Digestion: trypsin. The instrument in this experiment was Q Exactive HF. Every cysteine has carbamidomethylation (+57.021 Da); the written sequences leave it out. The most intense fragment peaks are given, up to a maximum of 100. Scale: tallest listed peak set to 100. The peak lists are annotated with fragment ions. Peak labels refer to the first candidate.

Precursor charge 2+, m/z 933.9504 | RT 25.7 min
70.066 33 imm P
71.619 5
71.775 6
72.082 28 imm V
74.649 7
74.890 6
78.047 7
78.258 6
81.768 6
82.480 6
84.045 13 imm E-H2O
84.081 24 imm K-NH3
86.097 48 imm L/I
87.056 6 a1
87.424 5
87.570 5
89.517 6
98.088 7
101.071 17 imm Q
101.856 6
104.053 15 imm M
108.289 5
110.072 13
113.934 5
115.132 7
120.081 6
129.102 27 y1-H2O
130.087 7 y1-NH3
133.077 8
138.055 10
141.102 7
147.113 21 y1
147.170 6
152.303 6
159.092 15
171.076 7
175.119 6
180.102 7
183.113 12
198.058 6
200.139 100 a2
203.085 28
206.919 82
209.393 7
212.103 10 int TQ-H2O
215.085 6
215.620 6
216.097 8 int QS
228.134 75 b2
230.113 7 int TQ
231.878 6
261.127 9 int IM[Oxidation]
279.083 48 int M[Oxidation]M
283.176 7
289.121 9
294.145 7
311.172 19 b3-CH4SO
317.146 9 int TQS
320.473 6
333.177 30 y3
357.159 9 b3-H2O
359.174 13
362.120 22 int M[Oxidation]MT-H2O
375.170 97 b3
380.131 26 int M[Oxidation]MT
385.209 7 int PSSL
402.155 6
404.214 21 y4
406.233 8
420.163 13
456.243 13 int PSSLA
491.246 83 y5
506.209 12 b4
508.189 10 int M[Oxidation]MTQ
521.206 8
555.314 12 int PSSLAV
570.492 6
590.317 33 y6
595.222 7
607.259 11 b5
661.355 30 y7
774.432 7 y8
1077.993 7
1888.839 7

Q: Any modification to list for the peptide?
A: Yes, this peptide has oxidation on M3.

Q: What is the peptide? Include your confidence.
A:
  NIM[Oxidation]MTQSPSSLAVSAGEK (confidence 0.85)
  NIMM[Oxidation]TQSPSSLAVSAGEK (confidence 0.10)

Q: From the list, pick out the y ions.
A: y1, y3, y4, y5, y6, y7 and y8.

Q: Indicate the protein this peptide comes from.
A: Immunoglobulin kappa chain variable 8-27 (Igkv8-27, A0A0G2JF28), residues 21 to 38.

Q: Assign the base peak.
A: The peak at m/z 200.139 is a2: the first 2 residues (NI), charge 1+, minus CO.

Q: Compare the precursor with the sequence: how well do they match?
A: By calculation the m/z is 933.9504, which means an error of 0.0 ppm.